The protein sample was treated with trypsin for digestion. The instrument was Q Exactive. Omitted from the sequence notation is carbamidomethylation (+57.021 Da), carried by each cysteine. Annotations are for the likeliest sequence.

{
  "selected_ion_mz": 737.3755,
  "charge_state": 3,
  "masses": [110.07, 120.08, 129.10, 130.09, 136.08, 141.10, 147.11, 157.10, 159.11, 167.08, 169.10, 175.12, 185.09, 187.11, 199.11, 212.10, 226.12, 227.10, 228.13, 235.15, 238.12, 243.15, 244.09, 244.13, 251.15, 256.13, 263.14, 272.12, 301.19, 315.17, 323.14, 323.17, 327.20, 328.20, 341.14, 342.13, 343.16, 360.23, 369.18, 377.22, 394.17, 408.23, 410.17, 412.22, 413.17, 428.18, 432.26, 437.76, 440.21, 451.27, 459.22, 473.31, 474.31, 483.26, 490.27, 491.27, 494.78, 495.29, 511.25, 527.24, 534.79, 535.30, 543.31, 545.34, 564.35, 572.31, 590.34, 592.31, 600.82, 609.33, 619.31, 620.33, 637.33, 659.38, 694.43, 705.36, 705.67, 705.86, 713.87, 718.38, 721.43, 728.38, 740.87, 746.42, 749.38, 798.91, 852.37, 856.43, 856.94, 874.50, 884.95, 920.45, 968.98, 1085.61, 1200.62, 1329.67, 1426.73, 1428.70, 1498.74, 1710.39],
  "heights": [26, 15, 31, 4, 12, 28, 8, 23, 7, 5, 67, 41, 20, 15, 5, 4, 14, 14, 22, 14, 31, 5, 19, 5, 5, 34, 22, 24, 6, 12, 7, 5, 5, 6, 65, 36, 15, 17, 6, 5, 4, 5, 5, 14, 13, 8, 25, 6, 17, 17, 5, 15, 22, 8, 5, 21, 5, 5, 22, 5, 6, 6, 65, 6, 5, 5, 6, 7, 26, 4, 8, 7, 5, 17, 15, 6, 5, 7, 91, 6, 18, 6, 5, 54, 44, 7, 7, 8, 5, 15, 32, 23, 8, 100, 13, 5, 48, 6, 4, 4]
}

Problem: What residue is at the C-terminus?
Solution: The residue is arginine (R).

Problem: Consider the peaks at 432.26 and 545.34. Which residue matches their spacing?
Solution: The spacing comes out at 113.08. That corresponds to leucine or isoleucine (L/I), residue mass 113.08.

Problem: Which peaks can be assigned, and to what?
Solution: {"175.12": "y1", "432.26": "y4", "545.34": "y5", "659.38": "y6", "746.42": "y7", "874.50": "y8", "437.76": "y8^2+", "494.78": "y9^2+", "1085.61": "y10", "543.31": "y10^2+", "1200.62": "y11", "600.82": "y11^2+", "1329.67": "y12", "1426.73": "y13", "713.87": "y13^2+", "749.38": "y14^2+", "798.91": "y15^2+", "856.43": "y16^2+", "884.95": "y17^2+", "920.45": "y18^2+", "187.11": "b2", "968.98": "b20^2+", "534.79": "y10-17^2+", "592.31": "y11-17^2+", "705.36": "y13-17^2+", "740.87": "y14-17^2+", "169.10": "b2-18", "256.13": "b3-18", "159.11": "a2", "129.10": "int(GV-28)", "157.10": "int(GV)", "167.08": "int(SP-18)", "185.09": "int(SP)", "199.11": "int(PE-28)", "212.10": "int(PN)", "226.12": "int(PAG)", "227.10": "int(PE)", "228.13": "int(NI)", "243.15": "int(NK)", "244.09": "int(AGD)", "272.12": "int(SSP)", "315.17": "int(SNI)", "341.14": "int(PAGD)", "342.13": "int(PED)", "343.16": "int(SSPA)", "413.17": "int(APED)", "440.21": "int(PAGDV)", "511.25": "int(PAGDVA)", "705.86": "y13-17^2+ M+1"}

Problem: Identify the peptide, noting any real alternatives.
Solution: VSSPAGDVAPEDPNKSNITGVR (almost certain, 99%)